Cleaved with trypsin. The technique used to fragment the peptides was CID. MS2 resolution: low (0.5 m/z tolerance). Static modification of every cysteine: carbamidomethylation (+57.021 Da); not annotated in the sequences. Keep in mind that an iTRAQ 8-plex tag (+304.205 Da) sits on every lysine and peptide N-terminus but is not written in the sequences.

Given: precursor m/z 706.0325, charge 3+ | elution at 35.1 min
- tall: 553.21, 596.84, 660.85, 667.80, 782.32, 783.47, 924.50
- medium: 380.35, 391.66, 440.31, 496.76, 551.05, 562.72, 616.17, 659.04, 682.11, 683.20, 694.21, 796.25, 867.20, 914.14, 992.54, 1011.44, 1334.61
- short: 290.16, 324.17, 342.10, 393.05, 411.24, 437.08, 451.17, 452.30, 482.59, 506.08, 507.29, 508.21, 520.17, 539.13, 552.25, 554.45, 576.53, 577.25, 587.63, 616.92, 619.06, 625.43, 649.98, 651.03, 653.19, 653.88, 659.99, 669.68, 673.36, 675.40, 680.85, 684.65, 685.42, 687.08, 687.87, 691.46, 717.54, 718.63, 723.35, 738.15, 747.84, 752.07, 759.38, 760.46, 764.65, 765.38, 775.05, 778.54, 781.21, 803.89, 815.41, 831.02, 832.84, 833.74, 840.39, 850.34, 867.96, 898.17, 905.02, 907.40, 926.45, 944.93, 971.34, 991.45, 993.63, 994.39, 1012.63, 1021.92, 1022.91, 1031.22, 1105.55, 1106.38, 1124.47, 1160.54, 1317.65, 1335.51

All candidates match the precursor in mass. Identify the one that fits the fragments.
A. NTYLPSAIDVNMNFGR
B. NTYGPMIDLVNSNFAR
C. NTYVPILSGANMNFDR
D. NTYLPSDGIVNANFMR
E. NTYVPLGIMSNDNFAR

Choice C (NTYVPILSGANMNFDR). The number of matched b and y ions is 6 for A, 5 for B, 21 for C, 8 for D and 12 for E.

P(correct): 0.99
Ion assignments:
b4 782.32
y12++ 667.80
b7++ 553.21
y8 924.50
b8++ 596.84
b10++ 660.85
y9 1011.44
b6++ 496.76
y6 796.25
b9-H2O++ 616.17
b14++ 914.14
b3 683.20
y4 551.05
b4++ 391.66
y10++ 562.72
y5 682.11
b6 992.54
b5++ 440.31
y7 867.20
y12 1334.61
b8-H2O++ 587.63
y3 437.08
y10 1124.47
b7 1105.55
y2 290.16
y9++ 506.08
b2 520.17
y9 isotope 1012.63
y12 isotope 1335.51
b6 isotope 993.63
b7 isotope 1106.38